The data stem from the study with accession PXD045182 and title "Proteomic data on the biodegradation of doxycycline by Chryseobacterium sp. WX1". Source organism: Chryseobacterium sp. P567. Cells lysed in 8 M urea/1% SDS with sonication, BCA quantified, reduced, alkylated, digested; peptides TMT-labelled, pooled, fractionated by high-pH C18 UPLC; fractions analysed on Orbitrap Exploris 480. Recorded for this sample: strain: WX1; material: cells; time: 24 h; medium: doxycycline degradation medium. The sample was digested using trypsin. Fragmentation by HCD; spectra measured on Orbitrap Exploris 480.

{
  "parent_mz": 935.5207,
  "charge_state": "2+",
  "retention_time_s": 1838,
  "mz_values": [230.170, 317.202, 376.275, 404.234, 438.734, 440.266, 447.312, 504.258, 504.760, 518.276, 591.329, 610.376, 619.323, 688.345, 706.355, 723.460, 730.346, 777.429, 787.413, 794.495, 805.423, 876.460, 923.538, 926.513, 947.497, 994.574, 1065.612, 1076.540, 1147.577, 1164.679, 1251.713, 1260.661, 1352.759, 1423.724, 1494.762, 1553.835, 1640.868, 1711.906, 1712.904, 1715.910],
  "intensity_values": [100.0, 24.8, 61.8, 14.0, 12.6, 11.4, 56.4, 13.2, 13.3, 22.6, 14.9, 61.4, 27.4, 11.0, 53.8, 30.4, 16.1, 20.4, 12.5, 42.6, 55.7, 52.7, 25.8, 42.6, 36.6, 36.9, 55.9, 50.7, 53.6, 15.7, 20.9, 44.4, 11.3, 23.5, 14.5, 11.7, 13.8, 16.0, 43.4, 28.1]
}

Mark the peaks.
cleaved tag 230.170 | y1 376.275 | y3 610.376 | y2 447.312 | y8 1065.612 | b6 805.423 | b5 706.355 | b10 1147.577 | b7 876.460 | b9 1076.540 | b11 1260.661 | y5 794.495 | precursor-H2O(2+) 926.513 | y7 994.574 | b8 947.497 | y4 723.460 | b4 619.323 | y6 923.538 | b1 317.202 | b12 1423.724 | b3 518.276 | y10 1251.713 | a6 777.429 | y9 1164.679 | a4 591.329 | b13 1494.762 | b2 404.234 | b6-H2O 787.413 | y13 1553.835 | y11 1352.759 | b5-H2O 688.345

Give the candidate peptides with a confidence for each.
(tmt)-SSNTSVAAEALYAK(tmt)
Est. probability: 0.99
Competing matches: none

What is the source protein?
Ancillary SecYEG translocon subunit/Cell division coordinator CpoB TPR domain-containing protein (EG352_05770, A0AAD0YVA3, Chryseobacterium indologenes), residues 893 to 906 (not unique: other genes encoding it, 2).

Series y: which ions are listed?
y1, y2, y3, y4, y5, y6, y7, y8, y9, y10, y11 and y13.

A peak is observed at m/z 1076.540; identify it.
Ion: b9. m/z: 1076.540. Corresponds to the first 9 residues (SSNTSVAAE), charge 1+.

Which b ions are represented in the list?
b1, b2, b3, b4, b5, b6, b7, b8, b9, b10, b11, b12 and b13.